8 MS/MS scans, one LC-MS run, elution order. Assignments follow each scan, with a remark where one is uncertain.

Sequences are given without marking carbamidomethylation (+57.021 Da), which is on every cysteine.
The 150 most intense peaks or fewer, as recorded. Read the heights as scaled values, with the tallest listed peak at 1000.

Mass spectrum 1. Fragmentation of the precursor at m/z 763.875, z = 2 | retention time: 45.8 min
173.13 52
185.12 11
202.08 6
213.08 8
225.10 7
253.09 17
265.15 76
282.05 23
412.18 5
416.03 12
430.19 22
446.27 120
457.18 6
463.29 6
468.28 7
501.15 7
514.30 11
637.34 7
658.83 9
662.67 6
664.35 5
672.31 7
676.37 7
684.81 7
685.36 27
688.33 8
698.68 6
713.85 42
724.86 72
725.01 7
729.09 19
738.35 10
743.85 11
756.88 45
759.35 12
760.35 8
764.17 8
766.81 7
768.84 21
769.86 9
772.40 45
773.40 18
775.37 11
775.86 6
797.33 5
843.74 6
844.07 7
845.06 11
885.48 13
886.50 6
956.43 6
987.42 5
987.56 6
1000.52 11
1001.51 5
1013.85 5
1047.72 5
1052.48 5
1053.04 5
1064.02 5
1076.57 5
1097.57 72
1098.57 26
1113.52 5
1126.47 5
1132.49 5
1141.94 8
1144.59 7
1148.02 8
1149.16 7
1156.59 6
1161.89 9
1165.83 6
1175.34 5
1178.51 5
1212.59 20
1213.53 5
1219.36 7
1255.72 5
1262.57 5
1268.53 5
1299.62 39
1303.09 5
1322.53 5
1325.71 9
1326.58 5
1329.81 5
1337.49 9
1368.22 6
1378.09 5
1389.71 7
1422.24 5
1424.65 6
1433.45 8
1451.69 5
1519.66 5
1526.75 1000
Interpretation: LNSDPDISGNPELR - high
Modified residues: none | Cleavages seen: 8 of 13 | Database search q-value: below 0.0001
Explained peaks: precursor at 1526.75, y10 at 1097.57, y7 at 772.40, y12 at 1299.62, y6 at 685.36, y10 iso1 at 1098.57, b4 at 430.19, y11 at 1212.59, y7 iso1 at 773.40, y8 at 885.48, y4 at 514.30, y9 at 1000.52, b4-18 at 412.18

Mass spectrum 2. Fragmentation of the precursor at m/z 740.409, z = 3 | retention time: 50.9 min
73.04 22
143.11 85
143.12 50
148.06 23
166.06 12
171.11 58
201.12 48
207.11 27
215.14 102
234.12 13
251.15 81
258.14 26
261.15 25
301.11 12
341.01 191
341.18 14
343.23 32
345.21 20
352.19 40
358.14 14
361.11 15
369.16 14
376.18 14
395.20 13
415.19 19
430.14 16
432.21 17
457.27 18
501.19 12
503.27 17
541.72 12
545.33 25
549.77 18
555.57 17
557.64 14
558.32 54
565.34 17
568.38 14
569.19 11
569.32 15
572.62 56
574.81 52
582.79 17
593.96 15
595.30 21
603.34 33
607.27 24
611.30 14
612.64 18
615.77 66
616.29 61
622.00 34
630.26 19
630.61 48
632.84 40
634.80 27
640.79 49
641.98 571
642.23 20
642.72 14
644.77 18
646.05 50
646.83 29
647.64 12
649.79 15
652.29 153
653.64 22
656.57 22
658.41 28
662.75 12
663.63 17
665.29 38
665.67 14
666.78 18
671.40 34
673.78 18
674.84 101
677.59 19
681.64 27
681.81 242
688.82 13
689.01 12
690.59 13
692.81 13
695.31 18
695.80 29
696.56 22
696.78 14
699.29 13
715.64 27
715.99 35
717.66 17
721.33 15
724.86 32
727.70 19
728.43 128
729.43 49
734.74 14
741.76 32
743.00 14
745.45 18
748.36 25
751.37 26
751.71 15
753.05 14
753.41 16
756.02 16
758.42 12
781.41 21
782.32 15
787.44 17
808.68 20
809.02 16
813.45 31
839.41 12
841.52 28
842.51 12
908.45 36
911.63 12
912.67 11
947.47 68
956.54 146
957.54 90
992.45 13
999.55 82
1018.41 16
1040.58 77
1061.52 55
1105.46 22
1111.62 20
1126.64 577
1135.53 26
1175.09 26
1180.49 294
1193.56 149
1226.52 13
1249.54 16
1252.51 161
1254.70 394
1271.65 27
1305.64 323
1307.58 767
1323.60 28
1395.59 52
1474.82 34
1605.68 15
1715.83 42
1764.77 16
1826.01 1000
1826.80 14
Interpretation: KINNNIHSLNADNIIVTPTK - high
Modified residues: none | Cleavages seen: 6 of 19 | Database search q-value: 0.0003
Explained peaks: b10^2 at 574.81, y17^3 at 622.00, b13^2 at 724.86, y6 at 658.41, y5 at 545.33, b14^2 at 781.41, y3 at 345.21, y14-17^2 at 753.41, precursor-17^3 at 734.74

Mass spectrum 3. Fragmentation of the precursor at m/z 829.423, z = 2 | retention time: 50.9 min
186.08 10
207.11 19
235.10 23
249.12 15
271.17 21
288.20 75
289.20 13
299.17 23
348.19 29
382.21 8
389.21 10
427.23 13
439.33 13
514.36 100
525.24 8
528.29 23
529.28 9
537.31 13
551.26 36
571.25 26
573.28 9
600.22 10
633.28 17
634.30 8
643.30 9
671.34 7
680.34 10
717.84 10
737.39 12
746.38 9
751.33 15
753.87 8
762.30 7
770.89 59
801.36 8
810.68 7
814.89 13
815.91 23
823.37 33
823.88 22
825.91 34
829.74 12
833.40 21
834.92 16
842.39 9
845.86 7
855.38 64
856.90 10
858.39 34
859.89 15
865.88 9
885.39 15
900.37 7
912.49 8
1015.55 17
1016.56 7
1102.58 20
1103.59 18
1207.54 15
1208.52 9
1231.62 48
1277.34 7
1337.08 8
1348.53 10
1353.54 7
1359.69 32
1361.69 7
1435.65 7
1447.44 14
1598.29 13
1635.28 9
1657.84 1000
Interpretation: NALQESGVIIEDGQGK - high
Modified residues: none | Cleavages seen: 7 of 15 | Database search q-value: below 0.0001
Explained peaks: precursor at 1657.84, y12 at 1231.62, y13 at 1359.69, b3 at 299.17, a3 at 271.17, y11 at 1102.58, y6 at 633.28, y10 at 1015.55, b4 at 427.23, y4 at 389.21, y13^2 at 680.34, y7 at 746.38, b6 at 643.30, b9 at 912.49, y13-18^2 at 671.34, y10 iso1 at 1016.56

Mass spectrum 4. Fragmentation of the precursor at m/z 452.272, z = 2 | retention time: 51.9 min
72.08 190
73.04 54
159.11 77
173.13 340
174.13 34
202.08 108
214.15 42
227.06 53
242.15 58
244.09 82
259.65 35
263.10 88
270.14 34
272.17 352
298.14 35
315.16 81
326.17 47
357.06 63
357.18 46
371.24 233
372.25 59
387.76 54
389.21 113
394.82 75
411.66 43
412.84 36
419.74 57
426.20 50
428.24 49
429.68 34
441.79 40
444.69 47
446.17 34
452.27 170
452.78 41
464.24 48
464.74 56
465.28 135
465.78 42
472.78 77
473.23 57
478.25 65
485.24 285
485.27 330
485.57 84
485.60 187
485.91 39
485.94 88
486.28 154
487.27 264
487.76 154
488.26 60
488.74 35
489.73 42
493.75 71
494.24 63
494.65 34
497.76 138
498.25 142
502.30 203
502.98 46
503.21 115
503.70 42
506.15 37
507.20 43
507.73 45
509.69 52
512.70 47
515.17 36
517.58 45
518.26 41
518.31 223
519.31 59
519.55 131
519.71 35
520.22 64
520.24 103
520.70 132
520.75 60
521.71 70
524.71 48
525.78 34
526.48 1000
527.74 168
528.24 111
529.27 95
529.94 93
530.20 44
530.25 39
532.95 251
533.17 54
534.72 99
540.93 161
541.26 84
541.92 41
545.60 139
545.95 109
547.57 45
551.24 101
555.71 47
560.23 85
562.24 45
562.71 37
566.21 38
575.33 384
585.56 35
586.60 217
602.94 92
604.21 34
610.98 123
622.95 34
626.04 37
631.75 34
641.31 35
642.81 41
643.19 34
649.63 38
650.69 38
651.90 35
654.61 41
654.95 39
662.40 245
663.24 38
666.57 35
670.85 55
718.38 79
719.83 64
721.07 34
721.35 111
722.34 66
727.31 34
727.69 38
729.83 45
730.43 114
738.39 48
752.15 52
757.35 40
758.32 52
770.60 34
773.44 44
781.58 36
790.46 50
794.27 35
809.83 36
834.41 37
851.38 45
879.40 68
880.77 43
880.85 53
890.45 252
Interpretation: IQFIQVR - high
Modified residues: none | Cleavages seen: 4 of 6 | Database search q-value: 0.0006
Explained peaks: b4-17 at 485.27, y5 at 662.40, b4 at 502.30, precursor^2 at 452.27, b3 at 389.21, b2 at 242.15, y6 at 790.46, y6-17 at 773.44, a2 at 214.15, precursor^2 iso1 at 452.78

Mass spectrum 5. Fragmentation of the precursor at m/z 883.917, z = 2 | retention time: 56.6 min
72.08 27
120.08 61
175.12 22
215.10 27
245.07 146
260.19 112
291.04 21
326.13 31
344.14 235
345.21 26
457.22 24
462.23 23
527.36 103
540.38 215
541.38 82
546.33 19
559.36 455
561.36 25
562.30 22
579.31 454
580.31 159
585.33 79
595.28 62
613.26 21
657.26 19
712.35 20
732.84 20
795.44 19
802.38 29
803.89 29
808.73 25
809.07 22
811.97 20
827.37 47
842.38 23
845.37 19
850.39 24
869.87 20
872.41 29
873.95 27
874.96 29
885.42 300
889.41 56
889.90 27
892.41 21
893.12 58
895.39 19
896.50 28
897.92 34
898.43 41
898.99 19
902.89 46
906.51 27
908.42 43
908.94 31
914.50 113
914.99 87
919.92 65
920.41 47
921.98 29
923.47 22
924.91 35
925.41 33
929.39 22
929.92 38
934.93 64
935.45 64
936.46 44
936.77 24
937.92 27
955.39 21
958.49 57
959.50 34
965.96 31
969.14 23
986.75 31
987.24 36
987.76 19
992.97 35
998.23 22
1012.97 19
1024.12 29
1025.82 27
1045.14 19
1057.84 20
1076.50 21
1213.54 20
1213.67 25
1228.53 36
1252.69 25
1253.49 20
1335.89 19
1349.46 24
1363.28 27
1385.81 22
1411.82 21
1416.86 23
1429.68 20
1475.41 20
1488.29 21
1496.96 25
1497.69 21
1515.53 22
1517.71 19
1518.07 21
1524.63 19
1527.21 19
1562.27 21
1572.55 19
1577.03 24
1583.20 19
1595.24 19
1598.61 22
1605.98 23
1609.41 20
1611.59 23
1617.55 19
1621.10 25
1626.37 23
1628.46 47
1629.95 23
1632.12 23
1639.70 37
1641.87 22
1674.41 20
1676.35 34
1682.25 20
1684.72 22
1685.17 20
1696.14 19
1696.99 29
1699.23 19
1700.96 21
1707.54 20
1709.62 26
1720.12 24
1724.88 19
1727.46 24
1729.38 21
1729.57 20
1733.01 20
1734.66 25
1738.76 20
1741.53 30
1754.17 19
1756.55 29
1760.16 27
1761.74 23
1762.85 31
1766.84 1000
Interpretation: GGYSEYVALDSTYVSR - low
Explained peaks: b8 at 827.37, y8-17^2 at 462.23, y1 at 175.12, y6 at 712.35, b6 at 657.26

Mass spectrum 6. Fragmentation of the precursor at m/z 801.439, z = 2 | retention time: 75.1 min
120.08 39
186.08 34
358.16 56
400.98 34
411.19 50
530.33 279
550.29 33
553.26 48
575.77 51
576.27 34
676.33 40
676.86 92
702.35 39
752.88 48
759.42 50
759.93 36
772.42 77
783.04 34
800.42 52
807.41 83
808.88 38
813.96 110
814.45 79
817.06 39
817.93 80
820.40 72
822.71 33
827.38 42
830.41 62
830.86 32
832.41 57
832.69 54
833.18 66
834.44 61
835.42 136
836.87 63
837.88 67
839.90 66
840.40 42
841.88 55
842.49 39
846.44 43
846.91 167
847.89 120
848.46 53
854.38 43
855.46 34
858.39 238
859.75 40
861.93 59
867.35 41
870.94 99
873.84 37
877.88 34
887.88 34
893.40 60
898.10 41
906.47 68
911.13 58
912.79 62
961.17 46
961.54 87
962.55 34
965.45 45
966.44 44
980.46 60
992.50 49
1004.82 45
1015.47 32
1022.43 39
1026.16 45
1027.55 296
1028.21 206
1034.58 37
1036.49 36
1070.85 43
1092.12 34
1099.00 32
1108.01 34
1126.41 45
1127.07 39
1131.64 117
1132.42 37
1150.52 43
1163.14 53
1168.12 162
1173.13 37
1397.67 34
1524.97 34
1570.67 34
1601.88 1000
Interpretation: EEVIGILTPQDFLK - high
Modified residues: none | Cleavages seen: 4 of 13 | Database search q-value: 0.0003
Explained peaks: precursor at 1601.88, y10 at 1131.64, y8 at 961.54, b3 at 358.16, y7 at 848.46, y8 iso1 at 962.55

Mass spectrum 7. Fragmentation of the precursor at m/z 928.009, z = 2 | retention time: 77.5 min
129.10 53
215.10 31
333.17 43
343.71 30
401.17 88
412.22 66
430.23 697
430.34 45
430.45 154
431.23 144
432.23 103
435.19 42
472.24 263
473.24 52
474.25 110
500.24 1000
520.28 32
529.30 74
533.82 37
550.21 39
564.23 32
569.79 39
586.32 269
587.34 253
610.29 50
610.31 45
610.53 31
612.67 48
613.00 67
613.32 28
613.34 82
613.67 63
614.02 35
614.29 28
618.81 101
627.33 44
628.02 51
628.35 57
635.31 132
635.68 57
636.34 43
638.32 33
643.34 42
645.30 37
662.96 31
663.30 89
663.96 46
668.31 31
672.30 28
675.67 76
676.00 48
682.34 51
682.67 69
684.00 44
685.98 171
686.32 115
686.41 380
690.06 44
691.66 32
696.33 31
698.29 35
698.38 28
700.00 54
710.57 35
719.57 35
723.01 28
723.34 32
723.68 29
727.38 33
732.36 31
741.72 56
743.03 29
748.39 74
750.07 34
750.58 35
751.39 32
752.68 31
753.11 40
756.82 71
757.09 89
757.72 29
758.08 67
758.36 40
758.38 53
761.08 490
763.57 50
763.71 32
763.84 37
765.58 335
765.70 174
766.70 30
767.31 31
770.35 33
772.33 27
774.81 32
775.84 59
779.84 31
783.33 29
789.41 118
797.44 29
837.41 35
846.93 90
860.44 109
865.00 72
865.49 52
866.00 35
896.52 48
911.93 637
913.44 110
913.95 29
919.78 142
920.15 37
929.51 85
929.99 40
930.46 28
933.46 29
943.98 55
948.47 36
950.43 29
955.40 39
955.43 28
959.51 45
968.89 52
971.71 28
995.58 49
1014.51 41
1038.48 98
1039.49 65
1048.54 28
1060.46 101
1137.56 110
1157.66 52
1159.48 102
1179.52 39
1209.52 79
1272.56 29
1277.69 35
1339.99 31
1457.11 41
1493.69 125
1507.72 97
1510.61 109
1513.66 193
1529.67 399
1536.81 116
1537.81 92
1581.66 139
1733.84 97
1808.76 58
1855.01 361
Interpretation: ALGEDLVVVVATDLNAQK - low
Explained peaks: precursor at 1855.01, y7 at 789.41, y8 at 860.44, y11 at 1157.66, b10 at 995.58, b9 at 896.52, y9 at 959.51, b8 at 797.44, b7 at 698.38

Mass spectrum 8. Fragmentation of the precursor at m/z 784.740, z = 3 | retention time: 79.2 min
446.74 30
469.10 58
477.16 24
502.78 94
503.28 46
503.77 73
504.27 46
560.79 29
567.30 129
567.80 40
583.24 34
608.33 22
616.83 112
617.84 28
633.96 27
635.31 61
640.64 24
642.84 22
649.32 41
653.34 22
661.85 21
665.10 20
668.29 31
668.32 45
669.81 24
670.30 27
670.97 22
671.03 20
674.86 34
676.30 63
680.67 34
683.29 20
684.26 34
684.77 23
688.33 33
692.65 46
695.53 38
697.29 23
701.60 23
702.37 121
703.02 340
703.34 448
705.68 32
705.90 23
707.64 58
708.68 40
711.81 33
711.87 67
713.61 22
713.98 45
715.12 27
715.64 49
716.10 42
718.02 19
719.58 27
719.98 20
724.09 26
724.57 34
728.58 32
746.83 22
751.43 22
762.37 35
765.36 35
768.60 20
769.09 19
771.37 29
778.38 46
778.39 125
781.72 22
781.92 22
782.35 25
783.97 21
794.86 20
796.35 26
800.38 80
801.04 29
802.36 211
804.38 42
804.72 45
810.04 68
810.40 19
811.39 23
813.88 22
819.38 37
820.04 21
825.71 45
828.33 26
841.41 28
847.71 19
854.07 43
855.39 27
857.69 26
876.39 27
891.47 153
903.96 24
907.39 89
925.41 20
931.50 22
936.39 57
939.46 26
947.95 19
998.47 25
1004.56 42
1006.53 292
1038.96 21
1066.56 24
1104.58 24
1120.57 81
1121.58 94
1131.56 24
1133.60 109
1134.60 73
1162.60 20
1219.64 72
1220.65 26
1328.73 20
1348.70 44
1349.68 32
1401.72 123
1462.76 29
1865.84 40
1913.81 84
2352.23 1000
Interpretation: HVLNGQELIEVNPLFEEIMK - high
Modified residues: none | Cleavages seen: 7 of 19 | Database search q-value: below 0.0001
Explained peaks: precursor at 2352.23, y8 at 1006.53, b8 at 891.47, b10^2 at 567.30, b7 at 778.39, b11^2 at 616.83, b10 at 1133.60, b9^2 at 502.78, y9 at 1120.57, y8^2 at 503.77, b10 iso1 at 1134.60, y10 at 1219.64, b9^2 iso1 at 503.28, y8^2 iso1 at 504.27, y6-18 at 778.38, y11 at 1348.70, b9 at 1004.56, y5 at 649.32, y11^2 at 674.86, y7-17^2 at 446.74, y9^2 at 560.79, b11-17^2 at 608.33

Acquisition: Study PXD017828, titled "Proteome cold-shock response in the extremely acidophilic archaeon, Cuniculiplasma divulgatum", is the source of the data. The origin of the sample is Cuniculiplasma divulgatum. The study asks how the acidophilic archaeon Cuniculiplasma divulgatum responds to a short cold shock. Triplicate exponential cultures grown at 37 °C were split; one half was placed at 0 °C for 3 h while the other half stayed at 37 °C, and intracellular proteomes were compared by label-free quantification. Experimental condition: strain: S5 (JCM 30642T); material: cells; medium: modified DSMZ medium 88. Peptides were produced with trypsin as the protease.